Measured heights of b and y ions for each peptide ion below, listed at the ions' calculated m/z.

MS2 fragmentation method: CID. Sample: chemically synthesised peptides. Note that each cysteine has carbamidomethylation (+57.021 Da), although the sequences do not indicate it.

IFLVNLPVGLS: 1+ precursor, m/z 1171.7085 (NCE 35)
374.2438: 2% (b3)
585.3607: 14% (y6)
587.3552: 13% (b5)
699.4036: 12% (y7)
700.4392: 67% (b6)
797.4920: 5% (b7)
798.4720: 7% (y8)
896.5604: 28% (b8)
911.5560: 9% (y9)
953.5818: 35% (b9)
1058.6245: 1% (y10)
1066.6659: 100% (b10)

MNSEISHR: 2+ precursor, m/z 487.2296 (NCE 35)
175.1190: 11% (y1)
246.0907: 28% (b2)
256.6506: 1% (y4^2)
312.1779: 15% (y2)
321.1719: 1% (y5^2)
333.1227: 10% (b3)
364.6879: 23% (y6^2)
399.2099: 64% (y3)
400.1738: 14% (b7^2)
421.7094: 37% (y7^2)
462.1653: 13% (b4)
512.2939: 47% (y4)
575.2494: 6% (b5)
641.3365: 28% (y5)
662.2814: 2% (b6)
728.3686: 100% (y6)
799.3403: 8% (b7)
842.4115: 25% (y7)

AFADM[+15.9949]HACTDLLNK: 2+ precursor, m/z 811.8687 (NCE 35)
261.1557: 24% (y2)
290.1499: 3% (b3)
374.2398: 26% (y3)
405.1768: 9% (b4)
432.2182: 3% (y7^2)
487.3239: 88% (y4)
536.2662: 7% (y9^2)
552.2123: 7% (b5)
568.7104: 4% (b10^2)
602.3508: 18% (y5)
609.7839: 78% (y10^2)
625.2524: 27% (b11^2)
667.2974: 45% (y11^2)
689.2712: 45% (b6)
702.8159: 98% (y12^2)
738.8159: 6% (b13^2)
760.3083: 44% (b7)
776.3502: 30% (y13^2)
863.4291: 77% (y7)
920.3389: 21% (b8)
934.4662: 79% (y8)
1021.3866: 8% (b9)
1071.5251: 73% (y9)
1136.4136: 100% (b10)
1218.5605: 19% (y10)
1249.4977: 61% (b11)
1333.5875: 9% (y11)
1362.5817: 98% (b12)
1404.6246: 4% (y12)
1476.6246: 19% (b13)

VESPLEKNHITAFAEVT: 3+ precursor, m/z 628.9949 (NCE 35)
219.1339: 1% (y2)
229.1183: 1% (b2)
316.1503: 1% (b3)
348.1765: 1% (y3)
392.2160: 1% (b7^2)
413.2031: 1% (b4)
419.2137: 1% (y4)
449.2375: 1% (b8^2)
517.7669: 1% (b9^2)
526.2871: 1% (b5)
566.2820: 1% (y5)
574.3090: 5% (b10^2)
615.8275: 1% (y11^2)
637.3192: 1% (y6)
655.3297: 1% (b6)
660.3513: 1% (b12^2)
680.3488: 1% (y12^2)
733.8856: 2% (b13^2)
738.3668: 1% (y7)
769.4041: 6% (b14^2)
783.4247: 1% (b7)
785.4172: 1% (y14^2)
828.9332: 3% (y15^2)
833.9254: 100% (b15^2)
851.4509: 1% (y8)
883.4596: 77% (b16^2)
893.4545: 1% (y16^2)
897.4677: 1% (b8)
1034.5265: 1% (b9)
1147.6106: 1% (b10)
1537.8009: 1% (b14)

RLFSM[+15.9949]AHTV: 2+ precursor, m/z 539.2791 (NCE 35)
214.1186: 1% (y4^2)
219.1339: 6% (y2)
270.1924: 1% (b2)
326.1678: 1% (b5^2)
331.1523: 1% (y6^2)
356.1928: 3% (y3)
361.6863: 1% (b6^2)
427.2299: 6% (y4)
430.2158: 56% (b7^2)
480.7396: 100% (b8^2)
504.2929: 1% (b4)
574.2654: 1% (y5)
651.3283: 5% (b5)
661.2974: 1% (y6)
722.3654: 19% (b6)
808.3658: 1% (y7)
859.4243: 12% (b7)
921.4499: 1% (y8)
960.4720: 1% (b8)

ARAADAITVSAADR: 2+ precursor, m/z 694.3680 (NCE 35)
228.1455: 2% (b2)
290.1459: 1% (y2)
299.1826: 2% (b3)
335.1876: 1% (b7^2)
360.1878: 1% (y7^2)
361.1830: 1% (y3)
370.2197: 3% (b4)
385.7114: 1% (b8^2)
432.2201: 2% (y4)
435.2456: 1% (b9^2)
452.2484: 1% (y9^2)
478.7616: 1% (b10^2)
485.2467: 82% (b5)
514.2802: 1% (b11^2)
519.2521: 7% (y5)
545.2804: 1% (y11^2)
549.7988: 1% (b12^2)
556.2838: 4% (b6)
607.3122: 1% (b13^2)
618.3206: 4% (y6)
658.8495: 2% (y13^2)
669.3679: 6% (b7)
719.3682: 14% (y7)
770.4155: 3% (b8)
832.4523: 10% (y8)
869.4839: 7% (b9)
903.4894: 100% (y9)
956.5160: 3% (b10)
1018.5164: 8% (y10)
1027.5531: 4% (b11)
1089.5535: 5% (y11)
1098.5902: 3% (b12)
1160.5906: 16% (y12)
1213.6172: 38% (b13)

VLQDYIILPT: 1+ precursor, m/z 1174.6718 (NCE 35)
330.2024: 1% (y3)
341.2183: 1% (b3)
443.2864: 1% (y4)
456.2453: 1% (b4)
556.3705: 1% (y5)
619.3086: 2% (b5)
719.4338: 1% (y6)
732.3926: 9% (b6)
834.4608: 1% (y7)
845.4767: 34% (b7)
958.5608: 100% (b8)
962.5193: 1% (y8)
1055.6135: 2% (b9)

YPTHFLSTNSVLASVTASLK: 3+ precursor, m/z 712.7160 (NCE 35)
250.1186: 1% (b4^2)
260.1605: 1% (y5^2)
260.1969: 1% (y2)
261.1234: 2% (b2)
347.2289: 11% (y3)
353.2107: 2% (y7^2)
362.1711: 1% (b3)
380.1949: 1% (b6^2)
388.7292: 1% (y8^2)
418.2660: 14% (y4)
445.2713: 8% (y9^2)
474.2347: 2% (b8^2)
494.8055: 2% (y10^2)
499.2299: 3% (b4)
519.3137: 33% (y5)
531.2562: 5% (b9^2)
538.3215: 5% (y11^2)
574.7722: 18% (b10^2)
595.3430: 4% (y12^2)
618.3821: 27% (y6)
624.3064: 53% (b11^2)
646.2984: 10% (b5)
680.8484: 78% (b12^2)
689.3828: 10% (y14^2)
705.4141: 66% (y7)
716.3670: 1% (b13^2)
745.9249: 1% (y15^2)
759.3824: 18% (b6)
759.8830: 18% (b14^2)
776.4512: 83% (y8)
809.4172: 8% (b15^2)
819.4590: 1% (y16^2)
846.4145: 59% (b7)
859.9410: 20% (b16^2)
889.5353: 100% (y9)
895.4596: 25% (b17^2)
938.5124: 8% (y18^2)
938.9756: 8% (b18^2)
947.4622: 14% (b8)
987.0388: 5% (y19^2)
988.6037: 6% (y10)
995.5176: 2% (b19^2)
1061.5051: 3% (b9)
1075.6357: 4% (y11)
1148.5371: 3% (b10)
1189.6787: 1% (y12)
1247.6055: 8% (b11)
1290.7263: 1% (y13)
1360.6896: 1% (b12)
1431.7267: 1% (b13)

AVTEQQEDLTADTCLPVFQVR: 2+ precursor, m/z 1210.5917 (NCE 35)
401.2031: 1% (b4)
402.2459: 6% (y3)
529.2617: 2% (b5)
549.3143: 13% (y4)
648.3828: 2% (y5)
653.3347: 1% (y11^2)
657.3203: 5% (b6)
745.4355: 100% (y6)
760.4005: 1% (y13^2)
786.3629: 6% (b7)
858.5196: 24% (y7)
882.4352: 2% (y15^2)
901.3898: 8% (b8)
946.4645: 1% (y16^2)
1010.4938: 1% (y17^2)
1014.4738: 15% (b9)
1018.5502: 21% (y8)
1075.0151: 8% (y18^2)
1115.5215: 16% (b10)
1119.5979: 31% (y9)
1125.5389: 7% (y19^2)
1175.0732: 16% (y20^2)
1186.5586: 12% (b11)
1234.6249: 56% (y10)
1301.5856: 16% (b12)
1305.6620: 48% (y11)
1402.6333: 11% (b13)
1406.7097: 44% (y12)
1519.7937: 14% (y13)
1562.6639: 10% (b14)
1634.8207: 10% (y14)
1675.7479: 35% (b15)
1763.8633: 8% (y15)
1772.8008: 2% (b16)
1871.8691: 7% (b17)
1891.9219: 6% (y16)

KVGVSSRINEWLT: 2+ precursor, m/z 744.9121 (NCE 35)
228.1707: 1% (b2)
233.1496: 1% (y2)
279.6659: 1% (b6^2)
285.1921: 1% (b3)
357.7165: 1% (b7^2)
384.2605: 1% (b4)
414.2585: 1% (b8^2)
419.2289: 1% (y3)
466.2534: 1% (y7^2)
471.2800: 1% (b9^2)
471.2926: 1% (b5)
509.7694: 1% (y8^2)
535.8013: 3% (b10^2)
548.2715: 1% (y4)
553.2855: 1% (y9^2)
558.3246: 1% (b6)
602.8196: 1% (y10^2)
628.8409: 16% (b11^2)
631.3304: 1% (y11^2)
680.8646: 1% (y12^2)
685.3830: 100% (b12^2)
714.4257: 10% (b7)
775.3985: 1% (y6)
827.5098: 4% (b8)
931.4996: 1% (y7)
941.5527: 4% (b9)
1018.5316: 2% (y8)
1070.5953: 8% (b10)
1105.5636: 8% (y9)
1204.6321: 1% (y10)
1256.6746: 3% (b11)
1261.6536: 11% (y11)
1360.7219: 5% (y12)
1369.7587: 1% (b12)

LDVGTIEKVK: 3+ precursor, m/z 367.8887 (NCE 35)
147.1128: 1% (y1)
229.1183: 17% (b2)
246.1812: 1% (y2)
252.1630: 1% (y4^2)
308.7050: 1% (y5^2)
328.1867: 2% (b3)
359.2289: 2% (y6^2)
374.2762: 1% (y3)
385.2082: 1% (b4)
387.7396: 19% (y7^2)
428.7424: 11% (b8^2)
437.2738: 100% (y8^2)
478.2766: 1% (b9^2)
486.2558: 5% (b5)
494.7873: 72% (y9^2)
503.3188: 3% (y4)
599.3399: 1% (b6)
616.4028: 1% (y5)
717.4505: 1% (y6)
728.3825: 1% (b7)
774.4720: 1% (y7)
856.4775: 1% (b8)

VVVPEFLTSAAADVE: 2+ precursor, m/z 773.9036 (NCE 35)
247.1288: 9% (y2)
298.2125: 36% (b3)
362.1558: 12% (y3)
395.2653: 1% (b4)
433.1929: 18% (y4)
504.2300: 28% (y5)
524.3079: 14% (b5)
575.2672: 15% (y6)
662.2991: 41% (y7)
671.3763: 43% (b6)
763.3469: 64% (y8)
784.4603: 68% (b7)
876.4309: 31% (y9)
885.5081: 45% (b8)
972.5400: 16% (b9)
1023.4993: 23% (y10)
1043.5771: 43% (b10)
1114.6143: 44% (b11)
1152.5419: 1% (y11)
1185.6514: 42% (b12)
1249.5947: 100% (y12)
1300.6783: 78% (b13)
1348.6631: 1% (y13)
1399.7467: 17% (b14)